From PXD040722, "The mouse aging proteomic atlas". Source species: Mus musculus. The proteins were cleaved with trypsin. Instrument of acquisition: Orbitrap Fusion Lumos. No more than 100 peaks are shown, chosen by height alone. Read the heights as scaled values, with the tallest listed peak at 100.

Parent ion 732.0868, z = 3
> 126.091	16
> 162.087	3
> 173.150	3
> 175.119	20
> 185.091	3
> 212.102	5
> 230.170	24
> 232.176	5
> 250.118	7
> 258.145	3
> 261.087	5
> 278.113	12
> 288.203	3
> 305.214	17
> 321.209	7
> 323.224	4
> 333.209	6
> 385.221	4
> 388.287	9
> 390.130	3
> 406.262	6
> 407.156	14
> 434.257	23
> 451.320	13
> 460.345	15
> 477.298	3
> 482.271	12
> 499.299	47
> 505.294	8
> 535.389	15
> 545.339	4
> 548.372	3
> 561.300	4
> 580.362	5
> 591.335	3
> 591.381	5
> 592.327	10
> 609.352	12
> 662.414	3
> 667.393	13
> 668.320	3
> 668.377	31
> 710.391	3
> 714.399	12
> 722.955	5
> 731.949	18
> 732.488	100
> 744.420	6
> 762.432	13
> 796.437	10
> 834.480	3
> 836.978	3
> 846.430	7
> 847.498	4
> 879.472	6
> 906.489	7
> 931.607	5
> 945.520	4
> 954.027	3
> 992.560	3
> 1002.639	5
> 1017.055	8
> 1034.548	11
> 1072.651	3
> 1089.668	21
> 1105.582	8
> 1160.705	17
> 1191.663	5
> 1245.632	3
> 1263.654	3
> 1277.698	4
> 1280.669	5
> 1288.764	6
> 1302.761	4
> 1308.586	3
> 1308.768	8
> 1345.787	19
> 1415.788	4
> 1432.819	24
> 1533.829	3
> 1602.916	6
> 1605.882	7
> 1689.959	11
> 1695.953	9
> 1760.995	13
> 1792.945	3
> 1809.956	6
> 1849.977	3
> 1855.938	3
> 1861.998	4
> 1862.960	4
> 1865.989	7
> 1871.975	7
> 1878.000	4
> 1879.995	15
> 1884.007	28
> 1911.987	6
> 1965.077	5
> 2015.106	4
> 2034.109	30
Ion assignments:
mz,ion
175.119,y1
288.203,y2
499.299,y4
931.607,y5
1002.639,y6
1089.668,y7
545.339,y7(2+)
1160.705,y8
1288.764,y9
1345.787,y10
1432.819,y11
1602.916,y12
1689.959,y13
1760.995,y14
434.257,b1
505.294,b2
592.327,b3
762.432,b4
906.489,b6
1034.548,b7
1105.582,b8
1263.654,b10
1695.953,b11
954.027,b13(2+)
385.221,y3-17
482.271,y4-17
1072.651,y7-17
1415.788,y11-17
744.420,b4-18
1245.632,b10-18
945.520,b13-17(2+)
406.262,a1
477.298,a2
212.102,internal PN
258.145,internal SK(ac)
591.381,internal SAK(tmtpro)
662.414,internal ASAK(tmtpro)
126.091,imm K(ac)-17
305.214,tag ion
First choice: (tmtpro)-EASK(ac)SGQASAK(tmtpro)PNLR, probability 0.90
Elemental formula: C81[13C]14H162N24[15N]4O30; Mass error: +1.0 ppm; Explained intensity: 41%; Order not fixed by the main ion series: P12-N13